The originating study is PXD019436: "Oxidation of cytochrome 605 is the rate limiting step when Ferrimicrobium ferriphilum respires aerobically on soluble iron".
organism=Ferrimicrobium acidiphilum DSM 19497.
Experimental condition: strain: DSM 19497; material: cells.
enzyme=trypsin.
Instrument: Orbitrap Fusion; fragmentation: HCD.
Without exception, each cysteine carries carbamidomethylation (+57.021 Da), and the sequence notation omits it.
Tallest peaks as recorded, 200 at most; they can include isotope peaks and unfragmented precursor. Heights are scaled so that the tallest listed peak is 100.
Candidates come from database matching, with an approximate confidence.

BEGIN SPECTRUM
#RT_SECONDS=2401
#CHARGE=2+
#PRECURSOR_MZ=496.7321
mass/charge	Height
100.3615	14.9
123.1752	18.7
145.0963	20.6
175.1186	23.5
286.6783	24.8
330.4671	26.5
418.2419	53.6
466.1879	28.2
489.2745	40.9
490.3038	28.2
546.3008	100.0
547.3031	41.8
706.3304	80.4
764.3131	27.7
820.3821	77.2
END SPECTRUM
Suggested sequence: ATNCGAGVSR (confident)
Modified residues: only the fixed ones | Molecular formula: C37H65N15O15S | Calculated monoisotopic mass: 991.4505 Da | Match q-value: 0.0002 | Source protein: Periplasmic oligopeptide-binding protein (oppA, A0A0D8FXN5) | Protein positions: 450-459 | Protein's organism: Ferrimicrobium acidiphilum
What each peak is:
145.0963 → a(2)
175.1186 → y(1)
418.2419 → y(4)
489.2745 → y(5)
546.3008 → y(6)
547.3031 → y(6)+i
706.3304 → y(7)
820.3821 → y(8)